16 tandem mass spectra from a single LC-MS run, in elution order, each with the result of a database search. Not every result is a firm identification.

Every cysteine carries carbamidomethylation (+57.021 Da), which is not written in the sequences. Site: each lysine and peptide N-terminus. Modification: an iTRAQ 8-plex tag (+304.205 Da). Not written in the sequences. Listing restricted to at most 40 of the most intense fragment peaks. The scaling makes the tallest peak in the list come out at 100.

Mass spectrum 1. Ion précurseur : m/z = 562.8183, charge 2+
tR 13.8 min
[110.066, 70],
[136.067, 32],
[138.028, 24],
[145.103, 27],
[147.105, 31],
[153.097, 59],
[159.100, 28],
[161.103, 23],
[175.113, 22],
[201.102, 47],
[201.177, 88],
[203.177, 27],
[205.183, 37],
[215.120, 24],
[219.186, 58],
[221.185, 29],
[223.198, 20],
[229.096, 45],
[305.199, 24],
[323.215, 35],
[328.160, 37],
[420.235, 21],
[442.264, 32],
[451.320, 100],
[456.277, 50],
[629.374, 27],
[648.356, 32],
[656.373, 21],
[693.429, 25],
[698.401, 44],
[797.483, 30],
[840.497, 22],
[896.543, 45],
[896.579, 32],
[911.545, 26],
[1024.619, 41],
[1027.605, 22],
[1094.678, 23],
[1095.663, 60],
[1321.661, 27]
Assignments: no assignments
Likeliest peptide: no peptide assigned

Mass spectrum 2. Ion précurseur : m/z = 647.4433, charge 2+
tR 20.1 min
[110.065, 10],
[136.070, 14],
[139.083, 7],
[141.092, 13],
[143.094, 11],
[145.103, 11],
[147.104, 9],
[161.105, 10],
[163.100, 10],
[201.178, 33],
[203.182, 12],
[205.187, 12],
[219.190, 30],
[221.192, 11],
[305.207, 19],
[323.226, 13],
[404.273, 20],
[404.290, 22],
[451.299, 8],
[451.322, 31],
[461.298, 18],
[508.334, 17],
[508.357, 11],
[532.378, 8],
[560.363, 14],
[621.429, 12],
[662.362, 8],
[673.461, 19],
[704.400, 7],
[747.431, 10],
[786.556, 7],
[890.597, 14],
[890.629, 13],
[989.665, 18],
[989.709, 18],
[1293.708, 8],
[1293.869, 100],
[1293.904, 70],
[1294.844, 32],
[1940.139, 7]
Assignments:
451.322,y1
508.334,y2
621.429,y3
890.597,y6
461.298,b2
560.363,b3
673.461,b4
532.378,a3
1293.869,p
Likeliest peptide: VGVIIGK
Match probability: 80%

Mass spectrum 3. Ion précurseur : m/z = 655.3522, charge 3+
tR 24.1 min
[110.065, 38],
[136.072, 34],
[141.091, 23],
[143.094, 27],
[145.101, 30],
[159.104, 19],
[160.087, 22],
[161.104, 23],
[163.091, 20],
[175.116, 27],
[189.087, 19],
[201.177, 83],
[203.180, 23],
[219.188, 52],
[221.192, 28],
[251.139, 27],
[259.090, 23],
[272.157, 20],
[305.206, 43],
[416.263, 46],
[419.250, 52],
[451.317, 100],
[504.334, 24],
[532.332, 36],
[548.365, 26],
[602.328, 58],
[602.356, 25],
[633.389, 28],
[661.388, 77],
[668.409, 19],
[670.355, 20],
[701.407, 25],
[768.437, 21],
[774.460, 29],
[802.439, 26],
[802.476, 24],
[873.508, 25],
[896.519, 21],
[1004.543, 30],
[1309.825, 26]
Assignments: no assignments
Likeliest peptide: no peptide assigned

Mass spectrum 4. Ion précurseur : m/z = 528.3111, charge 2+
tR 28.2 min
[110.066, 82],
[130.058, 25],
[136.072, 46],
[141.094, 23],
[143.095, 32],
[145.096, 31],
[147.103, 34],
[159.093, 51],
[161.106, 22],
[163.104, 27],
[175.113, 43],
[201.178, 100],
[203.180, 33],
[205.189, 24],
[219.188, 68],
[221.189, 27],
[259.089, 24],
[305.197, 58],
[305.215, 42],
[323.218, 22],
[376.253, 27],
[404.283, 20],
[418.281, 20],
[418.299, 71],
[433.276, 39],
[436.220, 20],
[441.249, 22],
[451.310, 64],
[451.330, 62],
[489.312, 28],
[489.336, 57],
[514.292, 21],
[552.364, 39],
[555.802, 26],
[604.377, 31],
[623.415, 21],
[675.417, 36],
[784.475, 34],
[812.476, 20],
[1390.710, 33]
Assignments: no assignments
Likeliest peptide: not identified

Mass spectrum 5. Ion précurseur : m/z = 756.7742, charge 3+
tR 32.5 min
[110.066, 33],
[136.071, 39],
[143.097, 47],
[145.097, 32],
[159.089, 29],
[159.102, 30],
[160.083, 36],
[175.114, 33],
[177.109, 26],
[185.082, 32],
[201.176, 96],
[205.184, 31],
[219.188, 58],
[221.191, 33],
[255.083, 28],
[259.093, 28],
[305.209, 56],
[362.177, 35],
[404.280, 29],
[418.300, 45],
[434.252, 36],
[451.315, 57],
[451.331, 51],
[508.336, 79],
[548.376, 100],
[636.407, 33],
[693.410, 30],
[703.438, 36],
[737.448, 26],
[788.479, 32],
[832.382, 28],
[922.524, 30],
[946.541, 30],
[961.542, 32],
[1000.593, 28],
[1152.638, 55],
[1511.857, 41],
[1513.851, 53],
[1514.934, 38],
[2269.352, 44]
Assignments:
451.315,y1
508.336,y2
636.407,y4
737.448,y5
1152.638,y10
404.280,b1
703.438,b4
946.541,b7
1513.851,b14-H2O
305.209,cleaved tag
Likeliest peptide: VDALVSGIGTGGTVTGAGK
Match probability: 90%
Molecular formula: C84[13C]14H170N26[15N]2O32

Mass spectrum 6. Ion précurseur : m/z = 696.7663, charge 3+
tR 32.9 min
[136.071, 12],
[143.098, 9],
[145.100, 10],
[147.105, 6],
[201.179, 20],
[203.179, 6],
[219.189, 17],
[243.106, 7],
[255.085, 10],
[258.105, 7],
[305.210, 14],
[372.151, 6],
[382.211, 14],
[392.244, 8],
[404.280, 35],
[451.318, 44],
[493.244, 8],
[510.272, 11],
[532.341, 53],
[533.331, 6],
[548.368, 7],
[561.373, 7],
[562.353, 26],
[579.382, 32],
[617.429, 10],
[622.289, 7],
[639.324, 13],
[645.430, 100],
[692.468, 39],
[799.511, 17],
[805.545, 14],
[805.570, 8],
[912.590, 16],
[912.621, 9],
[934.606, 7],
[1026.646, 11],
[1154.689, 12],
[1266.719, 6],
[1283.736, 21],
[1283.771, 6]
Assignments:
451.318,y1
579.382,y2
692.468,y3
805.545,y4
934.606,y5
404.280,b1
532.341,b2
645.430,b3
799.511,b5
912.590,b6
1026.646,b7
1154.689,b8
1283.736,b9
561.373,y2-H2O
562.353,y2-NH3
1266.719,b9-NH3
617.429,a3
382.211,internal PGLN
510.272,internal PGLNQ
Likeliest peptide: VQLPGLNQELLQK
Match probability: 99%
Molecular formula: C80[13C]14H162N24[15N]2O26; Source protein: AAA+ ATPase domain-containing protein (Ahy_A03g010386, A0A445DM32); Position in protein: 148-160

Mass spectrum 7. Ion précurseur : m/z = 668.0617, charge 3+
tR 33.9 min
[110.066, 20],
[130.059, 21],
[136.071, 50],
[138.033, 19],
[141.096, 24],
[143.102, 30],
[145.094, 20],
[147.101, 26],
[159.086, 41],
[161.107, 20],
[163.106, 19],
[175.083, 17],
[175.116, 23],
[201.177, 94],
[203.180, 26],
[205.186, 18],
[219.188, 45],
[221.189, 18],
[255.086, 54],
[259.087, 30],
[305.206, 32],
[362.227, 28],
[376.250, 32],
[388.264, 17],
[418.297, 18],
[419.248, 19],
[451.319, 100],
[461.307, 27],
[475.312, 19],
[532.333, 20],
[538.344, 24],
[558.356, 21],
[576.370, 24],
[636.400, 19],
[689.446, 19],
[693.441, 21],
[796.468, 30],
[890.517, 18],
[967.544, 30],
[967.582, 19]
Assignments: no assignments
Likeliest peptide: unknown

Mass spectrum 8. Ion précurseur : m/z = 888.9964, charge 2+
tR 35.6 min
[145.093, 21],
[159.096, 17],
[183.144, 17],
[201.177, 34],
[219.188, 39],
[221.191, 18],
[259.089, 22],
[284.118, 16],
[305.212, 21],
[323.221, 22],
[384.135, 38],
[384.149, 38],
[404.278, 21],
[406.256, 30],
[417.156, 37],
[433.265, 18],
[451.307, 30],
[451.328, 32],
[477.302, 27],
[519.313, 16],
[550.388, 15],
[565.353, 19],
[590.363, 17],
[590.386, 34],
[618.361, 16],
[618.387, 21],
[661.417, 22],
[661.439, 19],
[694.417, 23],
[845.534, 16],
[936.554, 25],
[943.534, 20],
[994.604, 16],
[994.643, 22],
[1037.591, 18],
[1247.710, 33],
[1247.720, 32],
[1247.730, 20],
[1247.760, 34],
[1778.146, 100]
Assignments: no assignments
Likeliest peptide: unknown

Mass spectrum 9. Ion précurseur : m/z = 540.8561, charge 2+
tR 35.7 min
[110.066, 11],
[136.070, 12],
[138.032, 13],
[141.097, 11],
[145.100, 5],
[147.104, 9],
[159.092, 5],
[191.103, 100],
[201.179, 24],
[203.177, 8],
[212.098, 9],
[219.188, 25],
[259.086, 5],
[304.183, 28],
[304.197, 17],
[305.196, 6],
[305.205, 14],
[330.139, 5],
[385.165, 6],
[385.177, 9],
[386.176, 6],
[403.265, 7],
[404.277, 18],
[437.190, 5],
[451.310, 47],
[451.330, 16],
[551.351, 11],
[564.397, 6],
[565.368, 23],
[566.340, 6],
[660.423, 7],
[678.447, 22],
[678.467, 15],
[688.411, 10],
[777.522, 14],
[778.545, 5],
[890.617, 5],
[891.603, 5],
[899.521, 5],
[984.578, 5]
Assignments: no assignments
Likeliest peptide: none found

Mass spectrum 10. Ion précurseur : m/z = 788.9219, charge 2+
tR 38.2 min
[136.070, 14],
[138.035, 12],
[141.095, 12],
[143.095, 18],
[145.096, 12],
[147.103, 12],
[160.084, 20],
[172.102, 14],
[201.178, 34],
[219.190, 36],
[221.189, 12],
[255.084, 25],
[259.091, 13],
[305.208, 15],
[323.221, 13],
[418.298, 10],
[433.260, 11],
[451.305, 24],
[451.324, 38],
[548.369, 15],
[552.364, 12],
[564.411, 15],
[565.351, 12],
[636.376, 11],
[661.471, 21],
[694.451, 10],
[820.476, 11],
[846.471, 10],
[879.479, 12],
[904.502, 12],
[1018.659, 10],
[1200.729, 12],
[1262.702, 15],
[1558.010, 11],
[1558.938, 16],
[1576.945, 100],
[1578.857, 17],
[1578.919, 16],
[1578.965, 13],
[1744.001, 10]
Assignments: no assignments
Likeliest peptide: not identified

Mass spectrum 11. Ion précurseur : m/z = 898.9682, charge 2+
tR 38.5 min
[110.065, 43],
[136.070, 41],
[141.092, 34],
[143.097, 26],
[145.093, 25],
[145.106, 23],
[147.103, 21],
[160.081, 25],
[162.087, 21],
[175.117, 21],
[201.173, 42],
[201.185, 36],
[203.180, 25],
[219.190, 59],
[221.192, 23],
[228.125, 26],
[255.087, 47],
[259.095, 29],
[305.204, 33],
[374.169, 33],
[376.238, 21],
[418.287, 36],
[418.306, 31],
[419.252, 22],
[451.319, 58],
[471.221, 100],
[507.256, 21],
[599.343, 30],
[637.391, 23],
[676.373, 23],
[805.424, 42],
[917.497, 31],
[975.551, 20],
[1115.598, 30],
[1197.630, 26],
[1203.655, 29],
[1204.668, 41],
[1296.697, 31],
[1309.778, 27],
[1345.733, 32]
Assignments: no assignments
Likeliest peptide: unidentified

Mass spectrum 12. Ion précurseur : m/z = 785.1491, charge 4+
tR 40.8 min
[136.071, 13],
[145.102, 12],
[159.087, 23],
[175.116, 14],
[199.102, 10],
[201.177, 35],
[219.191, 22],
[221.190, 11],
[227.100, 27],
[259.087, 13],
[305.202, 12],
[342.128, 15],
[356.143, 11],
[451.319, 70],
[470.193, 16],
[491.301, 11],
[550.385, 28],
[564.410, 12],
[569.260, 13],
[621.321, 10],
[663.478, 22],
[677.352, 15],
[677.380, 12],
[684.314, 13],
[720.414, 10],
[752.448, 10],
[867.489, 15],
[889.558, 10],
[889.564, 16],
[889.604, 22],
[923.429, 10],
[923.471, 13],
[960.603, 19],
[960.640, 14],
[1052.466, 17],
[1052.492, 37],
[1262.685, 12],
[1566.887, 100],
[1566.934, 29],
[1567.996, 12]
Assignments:
451.319,y1
550.385,y2
663.478,y3
889.564,y5
491.301,b1
677.352,b3
923.429,b5
1052.466,b6
342.128,internal DEP
356.143,internal EPE
569.260,internal PEENV
Likeliest peptide: WADMDEPTWEPEENVDPELVK
Match probability: 90%
Molecular formula: C126[13C]14H209N31[15N]2O46S

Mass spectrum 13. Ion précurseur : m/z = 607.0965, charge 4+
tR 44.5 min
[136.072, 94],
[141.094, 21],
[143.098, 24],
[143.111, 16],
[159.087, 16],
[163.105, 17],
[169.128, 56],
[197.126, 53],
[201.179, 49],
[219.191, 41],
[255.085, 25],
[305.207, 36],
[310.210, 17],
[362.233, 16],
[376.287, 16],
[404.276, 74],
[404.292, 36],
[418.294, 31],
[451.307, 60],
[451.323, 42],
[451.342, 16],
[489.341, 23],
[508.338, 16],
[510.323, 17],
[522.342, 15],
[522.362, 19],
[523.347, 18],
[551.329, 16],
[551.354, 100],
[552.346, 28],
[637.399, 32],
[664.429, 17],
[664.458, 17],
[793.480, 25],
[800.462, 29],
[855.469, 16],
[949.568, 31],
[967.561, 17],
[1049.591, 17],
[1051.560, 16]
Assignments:
451.323,y1
522.362,y2
637.399,y3
800.462,y4
404.276,b1
551.354,b2
664.429,b3
793.480,b4
967.561,b6
376.287,a1
523.347,a2
Likeliest peptide: VFLESSVPVISYYDAK
Match probability: 90%
Molecular formula: C100[13C]14H177N23[15N]2O32; Source protein: UMP-CMP kinase (Ahy_B09g095530, A0A444XF69); Position in protein: 163-178

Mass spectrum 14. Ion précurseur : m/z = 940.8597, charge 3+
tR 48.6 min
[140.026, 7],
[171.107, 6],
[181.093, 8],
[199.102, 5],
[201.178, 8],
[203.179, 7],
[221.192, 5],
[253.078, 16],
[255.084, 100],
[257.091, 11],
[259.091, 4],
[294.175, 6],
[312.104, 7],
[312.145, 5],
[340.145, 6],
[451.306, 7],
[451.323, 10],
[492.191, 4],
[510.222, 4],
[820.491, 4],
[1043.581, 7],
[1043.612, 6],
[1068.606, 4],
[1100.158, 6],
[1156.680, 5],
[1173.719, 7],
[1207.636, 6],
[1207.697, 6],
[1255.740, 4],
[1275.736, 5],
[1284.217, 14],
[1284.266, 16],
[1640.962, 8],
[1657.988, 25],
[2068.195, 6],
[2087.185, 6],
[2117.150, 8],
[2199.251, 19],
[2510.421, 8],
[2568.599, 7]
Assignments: no assignments
Likeliest peptide: no reliable match

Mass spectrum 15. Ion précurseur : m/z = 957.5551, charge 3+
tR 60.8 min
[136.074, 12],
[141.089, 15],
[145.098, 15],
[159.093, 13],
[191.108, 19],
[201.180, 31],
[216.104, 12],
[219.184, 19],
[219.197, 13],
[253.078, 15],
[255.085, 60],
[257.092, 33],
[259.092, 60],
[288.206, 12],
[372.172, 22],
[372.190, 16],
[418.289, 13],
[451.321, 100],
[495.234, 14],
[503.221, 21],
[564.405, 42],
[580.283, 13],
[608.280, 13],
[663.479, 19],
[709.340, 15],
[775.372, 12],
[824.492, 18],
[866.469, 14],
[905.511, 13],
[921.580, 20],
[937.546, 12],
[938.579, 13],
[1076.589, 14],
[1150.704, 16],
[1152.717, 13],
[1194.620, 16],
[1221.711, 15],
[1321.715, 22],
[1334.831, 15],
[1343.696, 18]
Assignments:
451.321,y1
564.405,y2
663.479,y3
1221.711,y8
418.289,b1
937.546,b5
136.074,immonium Y
159.093,immonium W
Likeliest peptide: LYWGIAADGSVVISDDLQVIK
Match probability: 90%
Molecular formula: C118[13C]14H212N30[15N]2O38

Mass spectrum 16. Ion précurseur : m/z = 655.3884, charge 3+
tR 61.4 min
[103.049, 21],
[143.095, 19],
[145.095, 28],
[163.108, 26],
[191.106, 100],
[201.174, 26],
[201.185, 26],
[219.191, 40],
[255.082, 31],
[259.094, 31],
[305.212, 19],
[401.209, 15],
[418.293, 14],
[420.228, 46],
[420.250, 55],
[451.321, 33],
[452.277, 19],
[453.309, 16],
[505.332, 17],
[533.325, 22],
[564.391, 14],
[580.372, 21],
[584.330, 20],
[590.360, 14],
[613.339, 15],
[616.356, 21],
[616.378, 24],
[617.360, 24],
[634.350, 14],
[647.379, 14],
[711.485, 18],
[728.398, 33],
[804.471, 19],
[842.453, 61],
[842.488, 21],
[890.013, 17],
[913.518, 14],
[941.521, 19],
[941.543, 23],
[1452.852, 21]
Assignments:
451.321,y1
564.391,y2
711.485,y3
452.277,b1
728.398,b3
842.453,b4
941.521,b5
913.518,a5
305.212,cleaved tag
Likeliest peptide: FFENVLQAFLK
Match probability: 65%

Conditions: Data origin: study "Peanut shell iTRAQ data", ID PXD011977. The sample was sourced from Arachis hypogaea. Sample conditions: run type: fraction series; material: shell; extract: high-pH reversed-phase peptide fraction; itraq channels: mixed treatment conditions. The proteins underwent trypsin digestion. Instrument | TripleTOF 5600.